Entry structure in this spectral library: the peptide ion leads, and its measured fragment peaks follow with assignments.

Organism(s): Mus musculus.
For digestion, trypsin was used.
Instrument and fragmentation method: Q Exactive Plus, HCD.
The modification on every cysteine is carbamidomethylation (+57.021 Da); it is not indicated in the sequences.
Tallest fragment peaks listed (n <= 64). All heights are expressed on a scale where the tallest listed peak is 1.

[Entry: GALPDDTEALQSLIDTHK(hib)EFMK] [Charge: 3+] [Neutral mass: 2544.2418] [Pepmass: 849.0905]
#mz	relative abundance	annotation
101.071	0.22	a2
110.071	0.16	imm H
120.081	0.17	imm F
129.066	0.16	b2
129.102	0.24	y1-18
130.086	0.21	y1-17
147.113	0.49	y1
157.134	0.14
170.118	0.26
173.483	0.33
185.093	0.29	int. PD-28
187.144	0.15
197.128	0.15
213.087	0.41	int. PD
242.151	0.40	b3
278.153	0.26	y2
302.135	0.16	int. TEA
328.114	1.00	int. PDD
346.126	0.13	int. DTE
411.151	0.37
417.164	0.22	int. DTEA
425.224	0.17	y3
429.163	0.36	int. PDDT
470.208	0.15
503.758	0.16	y7^2+
514.180	0.13
532.193	0.19
540.194	0.18
554.267	0.25	y4
558.206	0.39	int. PDDTE
561.273	0.14	y8^2+
601.248	0.15
611.237	0.31
629.242	0.75	int. PDDTEA
697.321	0.15
714.335	0.23
724.324	0.17
742.330	0.37
768.399	0.59	y5
773.393	0.14	y12-17^2+
810.398	0.14
838.443	0.14	y13^2+
844.389	0.14
870.390	0.17	b9
873.963	0.16	y14^2+
905.463	0.34	y6
957.438	0.20
992.510	0.12
1003.562	0.14
1006.500	0.43	y7
1104.020	0.16	y18^2+
1121.531	0.81	y8
1152.582	0.15
1153.571	0.12
1234.614	0.62	y9
1347.690	0.28	y10
1399.687	0.14
1416.743	0.12	y11-18
1417.687	0.14	y11-17
1434.731	0.52	y11
1435.732	0.60	y11 M+1
1545.774	0.26	y12-17
1562.812	0.15	y12
1563.796	0.17
Estimated probability: 0.90

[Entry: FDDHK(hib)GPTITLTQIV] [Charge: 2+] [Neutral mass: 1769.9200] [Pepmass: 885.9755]
#mz	relative abundance	annotation
103.039	0.45
110.072	0.21	imm H
118.087	0.19	y1
119.082	0.18
120.081	0.40	imm F
129.102	0.10
133.086	0.37
170.118	0.22
173.483	0.11
187.145	0.70	int. TI-28
196.145	0.11
197.129	0.44	int. TI-18
212.103	0.14	int. TQ-18
214.156	0.23
215.139	0.50	int. TI
230.114	1.00	int. TQ
231.171	0.34	y2
253.094	0.10	int. DH
298.177	0.54	int. TIT-18
316.188	0.15	int. TIT
325.187	0.17	int. LTQ-18
341.220	0.23	y3-18
343.198	0.22	int. LTQ
467.225	0.12	int. DHK(hib)
483.721	0.27	b8-18^2+
487.195	0.26	a4
492.727	0.20	b8^2+
515.190	0.31	b4
517.253	0.12
526.264	0.15
532.217	0.16
534.243	0.12
535.272	0.19
540.260	0.18	b9-18^2+
549.270	0.11	b9^2+
581.782	0.28
590.787	0.69	b10-18^2+
599.792	0.48	b10^2+
633.333	0.12
697.858	0.11	b12-18^2+
701.327	0.32	a5
706.359	0.10
706.863	0.17	b12^2+
711.312	0.10	b5-18
729.323	0.99	b5
786.344	0.66	b6
918.476	0.10
940.424	0.11
966.435	0.58	b8-18
984.446	0.49	b8
1033.500	0.12
1051.522	0.14
1053.504	0.11
1067.492	0.11
1069.532	0.22	a9
1079.519	0.45	b9-18
1097.531	0.56	b9
1154.557	0.11
1162.555	0.12
1180.568	0.68	b10-18
1198.578	0.37	b10
1293.652	0.13	b11-18
1311.666	0.13	b11
1394.696	0.16	b12-18
Estimated probability: 0.90